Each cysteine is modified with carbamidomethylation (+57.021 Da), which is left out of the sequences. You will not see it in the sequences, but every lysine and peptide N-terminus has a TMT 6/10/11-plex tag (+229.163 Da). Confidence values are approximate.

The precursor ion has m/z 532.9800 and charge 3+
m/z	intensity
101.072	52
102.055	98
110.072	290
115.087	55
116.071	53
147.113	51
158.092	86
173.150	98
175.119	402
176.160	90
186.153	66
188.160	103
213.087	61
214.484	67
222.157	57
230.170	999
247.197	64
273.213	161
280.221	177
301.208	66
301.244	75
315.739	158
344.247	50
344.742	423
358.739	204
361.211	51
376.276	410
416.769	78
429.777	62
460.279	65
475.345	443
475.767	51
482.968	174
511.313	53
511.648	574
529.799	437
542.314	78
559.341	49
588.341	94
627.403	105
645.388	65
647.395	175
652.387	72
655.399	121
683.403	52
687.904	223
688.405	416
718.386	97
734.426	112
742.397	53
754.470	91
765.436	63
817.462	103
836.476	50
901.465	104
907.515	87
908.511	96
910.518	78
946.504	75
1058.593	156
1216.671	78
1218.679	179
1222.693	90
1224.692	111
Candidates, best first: {"KEM(+15.99)SGDVK": "90%"}
Modified residues: oxidation on M3
Calculated monoisotopic mass: 1595.9161 Da
Precursor mass error: +1.3 ppm
Intensity explained: 35%
Organism: Mus musculus
Observed mass: 1595.918 Da
Order taken from the database: K1-E2, G5-D6
Fragment assignments: [(376.276, "y1"), (475.345, "y2"), (647.395, "y4"), (734.426, "y5"), (358.739, "b2++"), (817.462, "y6-CH4SO"), (946.504, "y7-CH4SO"), (1058.593, "b6-CH4SO"), (511.648, "prec-CH4SO+++"), (102.055, "imm(E)"), (230.170, "tag ion")]

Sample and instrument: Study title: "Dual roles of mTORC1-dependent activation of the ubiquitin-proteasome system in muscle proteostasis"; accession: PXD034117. Organism: Mus musculus. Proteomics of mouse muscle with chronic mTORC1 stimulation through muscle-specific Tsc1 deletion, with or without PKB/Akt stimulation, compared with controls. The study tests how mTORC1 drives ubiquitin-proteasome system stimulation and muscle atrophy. The sample: material: skeletal muscle. The enzyme used for digestion was trypsin. Acquisition was done on Q Exactive HF.